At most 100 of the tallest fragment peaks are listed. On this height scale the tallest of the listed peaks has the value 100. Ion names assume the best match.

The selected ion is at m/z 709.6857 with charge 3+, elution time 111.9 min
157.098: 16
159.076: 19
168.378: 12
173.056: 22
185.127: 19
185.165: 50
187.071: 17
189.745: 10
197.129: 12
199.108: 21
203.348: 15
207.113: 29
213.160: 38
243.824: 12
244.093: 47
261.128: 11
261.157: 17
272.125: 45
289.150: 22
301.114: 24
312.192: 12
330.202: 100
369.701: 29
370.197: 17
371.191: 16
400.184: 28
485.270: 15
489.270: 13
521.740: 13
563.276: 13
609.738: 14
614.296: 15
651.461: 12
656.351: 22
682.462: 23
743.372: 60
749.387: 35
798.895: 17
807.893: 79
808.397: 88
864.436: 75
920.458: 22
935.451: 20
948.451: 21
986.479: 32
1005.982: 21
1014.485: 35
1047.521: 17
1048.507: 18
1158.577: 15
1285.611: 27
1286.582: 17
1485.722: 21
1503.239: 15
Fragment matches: 330.202: y3 +PTL, 656.351: y10++, 1485.722: y11 +C(+71.04), 743.372: y11++, 807.893: y12++ +E, 864.436: y13++ +I, 1014.485: y16++ +GDQ, 157.098: b2 +VG, 272.125: b3 +D, 400.184: b4 +Q, 312.192: y3-H2O, 798.895: y12-H2O++, 1005.982: y16-NH3++, 301.114: int GDQ, 371.191: int QIE, 808.397: y12++ isotope
Proposed peptides:
1) VGDQIEC(+71.04)YEIRYEKPTL (confidence 0.70)

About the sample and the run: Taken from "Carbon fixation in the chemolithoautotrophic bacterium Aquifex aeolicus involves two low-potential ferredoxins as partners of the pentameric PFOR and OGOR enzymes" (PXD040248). Sample: Aquifex aeolicus. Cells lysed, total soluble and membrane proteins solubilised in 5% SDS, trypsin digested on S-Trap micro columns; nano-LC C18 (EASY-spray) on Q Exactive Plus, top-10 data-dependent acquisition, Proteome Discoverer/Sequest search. Sample conditions: strain: VF5; material: cells; medium: SME mineral medium with H2/CO2 and thiosulfate; time: late exponential phase; extract: soluble fraction. Proteolytic enzyme: trypsin. Fragmentation = HCD.